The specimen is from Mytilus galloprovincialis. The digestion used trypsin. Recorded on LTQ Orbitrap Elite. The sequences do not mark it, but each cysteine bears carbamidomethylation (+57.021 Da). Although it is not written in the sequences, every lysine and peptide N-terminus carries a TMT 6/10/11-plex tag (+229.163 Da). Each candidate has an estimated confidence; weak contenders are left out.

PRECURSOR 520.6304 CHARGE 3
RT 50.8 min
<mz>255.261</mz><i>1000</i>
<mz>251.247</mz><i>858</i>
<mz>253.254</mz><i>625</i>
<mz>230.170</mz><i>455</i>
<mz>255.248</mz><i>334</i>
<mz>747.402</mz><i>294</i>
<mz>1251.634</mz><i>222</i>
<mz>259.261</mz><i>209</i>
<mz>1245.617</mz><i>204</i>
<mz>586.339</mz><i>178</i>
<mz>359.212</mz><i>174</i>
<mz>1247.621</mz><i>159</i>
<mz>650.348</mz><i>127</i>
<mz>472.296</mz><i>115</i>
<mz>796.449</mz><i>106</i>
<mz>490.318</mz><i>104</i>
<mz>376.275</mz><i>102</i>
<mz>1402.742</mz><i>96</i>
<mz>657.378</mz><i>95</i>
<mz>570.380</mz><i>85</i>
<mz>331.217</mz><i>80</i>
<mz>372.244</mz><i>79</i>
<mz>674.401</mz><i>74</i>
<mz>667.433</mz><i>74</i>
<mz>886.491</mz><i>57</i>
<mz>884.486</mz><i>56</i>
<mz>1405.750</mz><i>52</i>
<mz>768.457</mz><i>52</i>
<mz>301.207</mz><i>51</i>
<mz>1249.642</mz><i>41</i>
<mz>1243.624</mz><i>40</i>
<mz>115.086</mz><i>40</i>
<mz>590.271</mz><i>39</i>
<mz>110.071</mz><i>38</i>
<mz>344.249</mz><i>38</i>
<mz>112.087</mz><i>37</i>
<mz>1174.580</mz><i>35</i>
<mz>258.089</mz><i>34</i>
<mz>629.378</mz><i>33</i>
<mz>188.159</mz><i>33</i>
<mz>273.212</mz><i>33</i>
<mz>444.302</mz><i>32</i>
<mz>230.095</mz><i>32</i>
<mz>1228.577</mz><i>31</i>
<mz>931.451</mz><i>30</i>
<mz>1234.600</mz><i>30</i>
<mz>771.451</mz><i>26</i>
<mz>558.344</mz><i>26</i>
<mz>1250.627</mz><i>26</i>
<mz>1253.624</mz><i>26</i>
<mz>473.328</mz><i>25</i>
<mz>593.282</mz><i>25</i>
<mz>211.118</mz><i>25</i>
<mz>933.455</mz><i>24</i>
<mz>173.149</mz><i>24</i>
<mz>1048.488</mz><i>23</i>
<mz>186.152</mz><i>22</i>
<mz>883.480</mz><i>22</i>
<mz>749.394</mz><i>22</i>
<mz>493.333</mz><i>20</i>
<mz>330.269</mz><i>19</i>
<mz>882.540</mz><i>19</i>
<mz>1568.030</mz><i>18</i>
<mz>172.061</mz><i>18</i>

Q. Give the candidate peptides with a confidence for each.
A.
- EINARPCNK	confident, 99%

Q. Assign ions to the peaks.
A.
112.087 → immonium R-17
230.170 → whole tag
331.217 → a1
359.212 → b1
376.275 → y1
444.302 → a2
472.296 → b2
490.318 → y2
558.344 → a3
586.339 → b3
629.378 → a4
650.348 → y3
657.378 → b4
747.402 → y4
796.449 → b5-17

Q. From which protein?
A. RRM domain-containing protein (MGAL_10B057599, A0A8B6C968), residues 84 to 92.

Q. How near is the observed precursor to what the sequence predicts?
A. The m/z should be 520.6291 in theory, so the error is +2.5 ppm.

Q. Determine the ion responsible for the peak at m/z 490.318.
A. m/z 490.318 corresponds to y2, i.e. the last 2 residues (NK), charge 1+.

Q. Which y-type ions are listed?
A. y1, y2, y3 and y4.